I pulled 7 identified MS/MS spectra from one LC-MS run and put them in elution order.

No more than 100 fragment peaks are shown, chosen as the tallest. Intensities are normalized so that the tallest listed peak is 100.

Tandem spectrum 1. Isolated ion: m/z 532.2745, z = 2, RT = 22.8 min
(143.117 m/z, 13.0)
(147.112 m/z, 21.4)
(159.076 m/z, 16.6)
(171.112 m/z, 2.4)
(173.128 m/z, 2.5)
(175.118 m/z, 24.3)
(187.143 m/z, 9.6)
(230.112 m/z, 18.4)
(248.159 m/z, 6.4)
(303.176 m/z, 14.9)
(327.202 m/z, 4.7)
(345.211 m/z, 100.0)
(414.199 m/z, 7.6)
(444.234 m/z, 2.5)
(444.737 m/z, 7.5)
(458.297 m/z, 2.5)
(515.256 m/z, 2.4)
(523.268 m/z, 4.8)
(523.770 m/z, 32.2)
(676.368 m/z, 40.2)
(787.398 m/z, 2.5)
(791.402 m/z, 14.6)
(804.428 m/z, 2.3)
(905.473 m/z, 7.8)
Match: SATQSMIPTK
How sure: 0.99
Error: -3.3 ppm
Peak identities: y(1) +K 147.112; y(2) +T 248.159; y(3) +P 345.211; y(4) +I 458.297; y(6) +SM 676.368; y(7) +Q 804.428; y(8) +T 905.473; b(2) +SA 159.076; y(3)-H2O 327.202; y(7)-NH3 787.398; y(8)-H2O^2 444.234; parent-H2O^2 523.268; internal TQ 230.112

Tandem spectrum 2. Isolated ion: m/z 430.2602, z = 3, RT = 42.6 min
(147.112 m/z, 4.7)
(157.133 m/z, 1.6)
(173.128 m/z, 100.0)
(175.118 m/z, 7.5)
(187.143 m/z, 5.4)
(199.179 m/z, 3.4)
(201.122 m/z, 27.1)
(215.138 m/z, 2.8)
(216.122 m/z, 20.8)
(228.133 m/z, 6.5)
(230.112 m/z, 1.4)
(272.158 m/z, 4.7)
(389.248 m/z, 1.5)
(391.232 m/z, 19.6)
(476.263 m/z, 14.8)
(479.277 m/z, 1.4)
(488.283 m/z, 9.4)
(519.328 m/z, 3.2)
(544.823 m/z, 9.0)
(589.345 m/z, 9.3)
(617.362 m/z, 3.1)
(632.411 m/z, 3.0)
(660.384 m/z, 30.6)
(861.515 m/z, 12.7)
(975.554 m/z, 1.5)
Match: SLINTQIKPFK
How sure: 0.99
Error: +2.9 ppm
Peak identities: y(1) +K 147.112; y(3) +PF 391.232; y(4) +K 519.328; y(5) +I 632.411; y(7) +TQ 861.515; y(8) +N 975.554; y(8)^2 488.283; y(9)^2 +I 544.823; b(2) +SL 201.122; y(8)-H2O^2 479.277; a(2) 173.128; internal IN 228.133; internal TQ 230.112

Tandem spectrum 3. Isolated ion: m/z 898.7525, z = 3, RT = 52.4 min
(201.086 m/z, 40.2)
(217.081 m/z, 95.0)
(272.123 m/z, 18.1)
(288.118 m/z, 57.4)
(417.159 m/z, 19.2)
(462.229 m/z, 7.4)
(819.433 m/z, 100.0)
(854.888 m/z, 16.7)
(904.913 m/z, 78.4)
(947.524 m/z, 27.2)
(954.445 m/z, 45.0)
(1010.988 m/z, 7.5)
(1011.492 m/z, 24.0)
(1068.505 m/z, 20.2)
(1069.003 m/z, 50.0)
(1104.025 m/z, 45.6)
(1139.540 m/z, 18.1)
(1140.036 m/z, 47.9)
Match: TDAEAADLVTSDVDDNDKPFLTGER
How sure: 0.90
Error: +1.9 ppm
Peak identities: y(4) 462.229; y(7) +PFL 819.433; y(8) +K 947.524; y(16)^2 904.913; y(17)^2 +V 954.445; y(18)^2 +L 1010.988; y(19)^2 +D 1068.505; y(20)^2 +A 1104.025; y(21)^2 +A 1139.540; b(2) +TD 217.081; b(3) +A 288.118; b(4) +E 417.159; internal AE 201.086; internal AEA 272.123; y(19)^2 iso1 1069.003; y(21)^2 iso1 1140.036

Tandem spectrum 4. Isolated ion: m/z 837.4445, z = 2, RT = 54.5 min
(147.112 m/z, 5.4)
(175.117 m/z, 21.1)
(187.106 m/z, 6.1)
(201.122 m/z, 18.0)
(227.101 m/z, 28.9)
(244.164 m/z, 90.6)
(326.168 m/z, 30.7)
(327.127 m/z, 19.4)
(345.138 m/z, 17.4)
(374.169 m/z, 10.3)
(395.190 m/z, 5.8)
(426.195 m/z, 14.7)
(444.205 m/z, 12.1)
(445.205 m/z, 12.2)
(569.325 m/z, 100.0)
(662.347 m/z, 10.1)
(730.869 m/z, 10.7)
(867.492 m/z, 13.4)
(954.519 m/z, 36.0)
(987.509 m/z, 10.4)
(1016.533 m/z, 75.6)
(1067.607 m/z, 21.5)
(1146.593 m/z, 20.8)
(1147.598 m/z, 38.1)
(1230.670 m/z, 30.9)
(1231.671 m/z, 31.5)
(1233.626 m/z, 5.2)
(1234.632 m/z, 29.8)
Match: AGDTVYLSGQIPLDPK
How sure: 0.99
Error: +4.3 ppm
Peak identities: y(1) +K 147.112; y(2) +P 244.164; y(5) +PLD 569.325; y(8) +GQI 867.492; y(9) +S 954.519; y(10) +L 1067.607; y(11) +Y 1230.670; b(4) 345.138; b(5) +V 444.205; b(4)-H2O 327.127; b(5)-H2O 426.195; internal TV 201.122; internal PLD 326.168; y(11) iso1 1231.671

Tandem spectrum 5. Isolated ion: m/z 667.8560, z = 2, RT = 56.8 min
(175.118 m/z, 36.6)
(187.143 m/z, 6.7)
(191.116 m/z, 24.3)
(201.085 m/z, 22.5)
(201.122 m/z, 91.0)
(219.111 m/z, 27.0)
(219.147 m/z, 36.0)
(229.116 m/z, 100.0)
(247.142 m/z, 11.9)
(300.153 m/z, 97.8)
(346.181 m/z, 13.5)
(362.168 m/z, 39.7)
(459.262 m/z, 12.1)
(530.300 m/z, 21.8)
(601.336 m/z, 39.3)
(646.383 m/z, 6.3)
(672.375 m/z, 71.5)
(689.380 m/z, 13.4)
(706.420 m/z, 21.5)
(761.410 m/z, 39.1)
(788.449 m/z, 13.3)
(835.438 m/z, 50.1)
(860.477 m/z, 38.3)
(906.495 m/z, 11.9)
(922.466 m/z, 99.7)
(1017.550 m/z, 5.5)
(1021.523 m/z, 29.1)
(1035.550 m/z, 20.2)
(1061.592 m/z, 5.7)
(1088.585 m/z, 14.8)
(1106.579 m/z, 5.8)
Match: DLALSYAAAIGGGR
How sure: 0.99
Error: -1.2 ppm
Peak identities: y(1) +R 175.118; y(4) +GGG 346.181; y(5) +I 459.262; y(6) +A 530.300; y(7) +A 601.336; y(8) +A 672.375; y(9) +Y 835.438; y(10) +S 922.466; y(11) +L 1035.550; y(12) +A 1106.579; b(2) +DL 229.116; b(3) +A 300.153; y(12)-H2O 1088.585; a(2) 201.122

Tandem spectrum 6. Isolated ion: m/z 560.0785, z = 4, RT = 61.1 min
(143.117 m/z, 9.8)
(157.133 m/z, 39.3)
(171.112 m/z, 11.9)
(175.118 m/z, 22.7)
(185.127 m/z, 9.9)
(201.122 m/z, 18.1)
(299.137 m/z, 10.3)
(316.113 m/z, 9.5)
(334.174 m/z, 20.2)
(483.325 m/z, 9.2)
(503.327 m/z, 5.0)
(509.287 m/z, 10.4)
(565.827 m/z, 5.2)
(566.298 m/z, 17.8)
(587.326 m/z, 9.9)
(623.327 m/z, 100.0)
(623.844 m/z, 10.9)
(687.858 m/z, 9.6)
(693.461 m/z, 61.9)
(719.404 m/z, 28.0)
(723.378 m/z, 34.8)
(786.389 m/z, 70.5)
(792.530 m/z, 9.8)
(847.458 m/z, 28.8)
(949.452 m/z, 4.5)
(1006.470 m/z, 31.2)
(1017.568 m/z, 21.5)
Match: ALGKLPLVAEDLGLQTDSLRK
How sure: 0.99
Error: +2.6 ppm
Peak identities: y(4) 503.327; y(6) +TD 719.404; y(7) +Q 847.458; y(9) +GL 1017.568; y(9)^2 509.287; y(10)^2 +L 565.827; y(12)^2 +ED 687.858; y(13)^2 +A 723.378; b(2) +AL 185.127; b(5) +GKL 483.325; b(7) +PL 693.461; b(8) +V 792.530; a(2) 157.133; internal LG-CO 143.117; internal LG 171.112; internal SL 201.122; internal AED 316.113

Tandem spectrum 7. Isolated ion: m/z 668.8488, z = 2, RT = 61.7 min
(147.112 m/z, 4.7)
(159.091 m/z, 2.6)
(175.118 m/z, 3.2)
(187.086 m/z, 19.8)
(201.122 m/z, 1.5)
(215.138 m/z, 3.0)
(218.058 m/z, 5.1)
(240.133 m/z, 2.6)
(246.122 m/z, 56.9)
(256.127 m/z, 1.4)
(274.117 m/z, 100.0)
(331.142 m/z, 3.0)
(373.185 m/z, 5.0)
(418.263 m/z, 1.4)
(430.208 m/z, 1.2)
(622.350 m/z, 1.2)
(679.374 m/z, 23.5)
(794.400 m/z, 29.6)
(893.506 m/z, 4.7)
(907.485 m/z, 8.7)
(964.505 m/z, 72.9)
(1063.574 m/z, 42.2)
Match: SWVGLDGGFGTIK
How sure: 0.99
Error: +0.6 ppm
Peak identities: y(1) +K 147.112; y(4) +GTI 418.263; y(6) +GF 622.350; y(7) +G 679.374; y(8) +D 794.400; y(9) +L 907.485; y(10) +G 964.505; y(11) +V 1063.574; b(2) +SW 274.117; b(3) +V 373.185; b(4) +G 430.208; a(2) 246.122; internal TI 215.138; W immonium 159.091

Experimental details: Digestion enzyme: trypsin. For these measurements the instrument was Q Exactive.